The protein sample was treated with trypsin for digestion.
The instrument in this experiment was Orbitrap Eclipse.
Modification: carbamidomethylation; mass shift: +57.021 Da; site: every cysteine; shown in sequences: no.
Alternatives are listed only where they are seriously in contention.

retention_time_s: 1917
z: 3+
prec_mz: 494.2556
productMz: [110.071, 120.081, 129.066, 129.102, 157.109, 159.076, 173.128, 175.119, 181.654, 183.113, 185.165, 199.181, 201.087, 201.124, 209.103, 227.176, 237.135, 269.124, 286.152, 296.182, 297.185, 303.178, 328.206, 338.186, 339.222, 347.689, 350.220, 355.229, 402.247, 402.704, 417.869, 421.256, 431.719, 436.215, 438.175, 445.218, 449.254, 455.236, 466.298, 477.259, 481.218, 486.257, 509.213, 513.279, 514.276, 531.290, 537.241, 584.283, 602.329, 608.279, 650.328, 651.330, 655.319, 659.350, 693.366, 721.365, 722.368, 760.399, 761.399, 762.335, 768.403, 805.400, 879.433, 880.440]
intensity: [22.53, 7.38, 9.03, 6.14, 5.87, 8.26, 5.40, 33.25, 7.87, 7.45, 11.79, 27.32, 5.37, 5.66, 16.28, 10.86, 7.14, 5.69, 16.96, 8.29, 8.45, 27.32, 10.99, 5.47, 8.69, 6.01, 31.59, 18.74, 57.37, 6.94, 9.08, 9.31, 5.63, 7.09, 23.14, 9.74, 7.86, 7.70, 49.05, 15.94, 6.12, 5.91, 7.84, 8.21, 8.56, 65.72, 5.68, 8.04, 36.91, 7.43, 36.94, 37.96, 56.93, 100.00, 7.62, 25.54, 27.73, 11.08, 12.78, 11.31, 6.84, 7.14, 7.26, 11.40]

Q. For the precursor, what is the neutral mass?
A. In daltons, 1479.745, from (m/z − 1.00728) × 3.

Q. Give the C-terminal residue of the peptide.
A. R, that is, arginine.

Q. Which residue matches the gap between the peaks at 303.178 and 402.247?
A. They sit 99.069 apart, and that matches valine (V) (residue mass 99.068).

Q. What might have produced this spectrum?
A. IVHAGGDATGAEVQR
Reliability: 99%

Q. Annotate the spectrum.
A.
| m/z | ion |
|---|---|
| 110.071 | Imm-H |
| 129.066 | internal-AG |
| 157.109 | y1-18 |
| 159.076 | internal-TG |
| 175.119 | y1 |
| 185.165 | a2 |
| 201.087 | internal-AE |
| 209.103 | internal-HA |
| 237.135 | internal-VH |
| 286.152 | y2-17 |
| 303.178 | y2 |
| 350.220 | b3 |
| 402.247 | y3 |
| 402.704 | b9-18^2 |
| 421.256 | b4 |
| 513.279 | y4-18 |
| 531.290 | y4 |
| 602.329 | y5 |
| 650.328 | b7 |
| 659.350 | y6 |
| 693.366 | a8 |
| 721.365 | b8 |
| 760.399 | y7 |
| 879.433 | b10 |